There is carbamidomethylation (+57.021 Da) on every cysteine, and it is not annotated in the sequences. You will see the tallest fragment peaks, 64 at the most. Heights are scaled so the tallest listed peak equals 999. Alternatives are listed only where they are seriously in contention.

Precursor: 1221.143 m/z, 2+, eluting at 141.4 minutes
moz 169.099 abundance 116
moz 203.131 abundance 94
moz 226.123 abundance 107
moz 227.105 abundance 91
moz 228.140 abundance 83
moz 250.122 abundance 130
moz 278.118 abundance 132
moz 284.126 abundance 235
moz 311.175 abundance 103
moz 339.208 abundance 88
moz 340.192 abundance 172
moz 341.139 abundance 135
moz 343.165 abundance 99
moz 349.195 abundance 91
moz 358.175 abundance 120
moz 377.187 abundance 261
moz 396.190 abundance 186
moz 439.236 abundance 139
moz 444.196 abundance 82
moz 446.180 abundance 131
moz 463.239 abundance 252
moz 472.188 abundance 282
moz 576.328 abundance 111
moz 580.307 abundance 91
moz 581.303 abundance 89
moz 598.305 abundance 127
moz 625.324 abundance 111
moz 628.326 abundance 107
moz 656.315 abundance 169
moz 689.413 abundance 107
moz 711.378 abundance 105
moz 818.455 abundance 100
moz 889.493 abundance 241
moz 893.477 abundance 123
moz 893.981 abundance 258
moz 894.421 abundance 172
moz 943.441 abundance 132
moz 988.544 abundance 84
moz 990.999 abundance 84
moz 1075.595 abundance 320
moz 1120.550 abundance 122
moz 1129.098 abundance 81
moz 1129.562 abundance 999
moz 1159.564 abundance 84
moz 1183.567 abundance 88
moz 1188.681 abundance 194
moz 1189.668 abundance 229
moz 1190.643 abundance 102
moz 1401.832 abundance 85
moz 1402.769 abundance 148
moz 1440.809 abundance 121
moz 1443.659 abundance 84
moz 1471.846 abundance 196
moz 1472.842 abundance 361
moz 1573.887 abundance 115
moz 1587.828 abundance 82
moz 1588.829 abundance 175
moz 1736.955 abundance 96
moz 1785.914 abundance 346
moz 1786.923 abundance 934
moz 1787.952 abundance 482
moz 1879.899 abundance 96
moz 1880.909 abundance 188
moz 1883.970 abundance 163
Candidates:
1. LAPANGMPTGEN(+0.98)VISVAELINAMK (prob. 90%)
Modified residues: deamidation on N12 | Formula: C105H177N27O35S2 | Calculated monoisotopic mass: 2440.2342 Da | Share of listed intensity explained: 29% | Bonds covered: 13 of 23 | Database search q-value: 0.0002 | Source protein: Mitochondrial proton/calcium exchanger protein (LETM1, O95202) | Residues whose order the peaks leave open: L1-A2, P3-M7, P8-T9, G10-E11, N12-V13, A22-K24
Explained peaks:
y3 349.195
y4 463.239
y5 576.328
y6 689.413
y7 818.455
y8 889.493
y17²⁺ 893.981
y9 988.544
y10 1075.595
y22-NH3²⁺ 1120.550
y22²⁺ 1129.098
y11 1188.681
y13 1402.769
y15 1588.829
y17 1786.923

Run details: The biological source of the sample is Homo sapiens. Recorded for this sample: strain: HK-2; material: cells. The digestion used trypsin. Fragmentation: HCD; instrument: Q Exactive.